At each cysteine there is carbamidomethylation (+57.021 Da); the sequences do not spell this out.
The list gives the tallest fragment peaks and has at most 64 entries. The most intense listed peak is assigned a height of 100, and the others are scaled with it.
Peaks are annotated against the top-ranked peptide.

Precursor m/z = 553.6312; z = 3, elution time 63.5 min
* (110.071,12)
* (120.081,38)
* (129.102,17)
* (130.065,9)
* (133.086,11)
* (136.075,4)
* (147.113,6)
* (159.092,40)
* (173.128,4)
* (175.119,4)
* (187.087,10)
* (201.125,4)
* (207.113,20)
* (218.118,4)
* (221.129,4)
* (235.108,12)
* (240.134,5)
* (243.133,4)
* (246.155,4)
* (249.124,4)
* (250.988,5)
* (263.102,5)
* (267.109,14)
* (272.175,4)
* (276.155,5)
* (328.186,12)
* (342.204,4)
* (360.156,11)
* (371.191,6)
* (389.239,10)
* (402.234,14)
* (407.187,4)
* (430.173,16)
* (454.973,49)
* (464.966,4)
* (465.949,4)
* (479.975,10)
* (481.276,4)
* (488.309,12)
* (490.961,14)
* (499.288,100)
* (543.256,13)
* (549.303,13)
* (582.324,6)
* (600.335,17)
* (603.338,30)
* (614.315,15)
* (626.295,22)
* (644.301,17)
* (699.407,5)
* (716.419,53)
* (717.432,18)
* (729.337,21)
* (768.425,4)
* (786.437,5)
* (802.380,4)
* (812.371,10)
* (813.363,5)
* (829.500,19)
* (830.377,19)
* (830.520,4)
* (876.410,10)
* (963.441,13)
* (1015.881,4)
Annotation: [(147.113, "y1 +K"), (276.155, "y2 +E"), (389.239, "y3 +L"), (488.309, "y4 +V"), (603.338, "y5 +D"), (716.419, "y6 +L"), (829.500, "y7 +I"), (267.109, "b2 +HE"), (430.173, "b3 +Y"), (543.256, "b4 +L"), (644.301, "b5 +T"), (830.377, "b6 +W"), (129.102, "y1-18"), (499.288, "y8-18^2"), (626.295, "b5-18"), (812.371, "b6-18"), (243.133, "internal LE"), (328.186, "internal LDV"), (342.204, "internal ILD"), (110.071, "immonium H"), (136.075, "immonium Y"), (159.092, "immonium W")]
First choice: HEYLTWILDVLEK (high)
Mods: none
Molecular formula: C79H119N17O22
Theoretical neutral mass: 1657.8716 Da
Error: +0.1 ppm
Explained intensity: 52%
Cleavages seen: 11 of 12
Source protein: Mediator of RNA polymerase II transcription subunit 12-like protein (MED12L, Q86YW9)
Residues: 249-261
Residues whose order the peaks leave open: H1-E2

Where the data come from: The biological material was derived from Homo sapiens. Protein cleavage by trypsin. MS2 fragmentation method: HCD.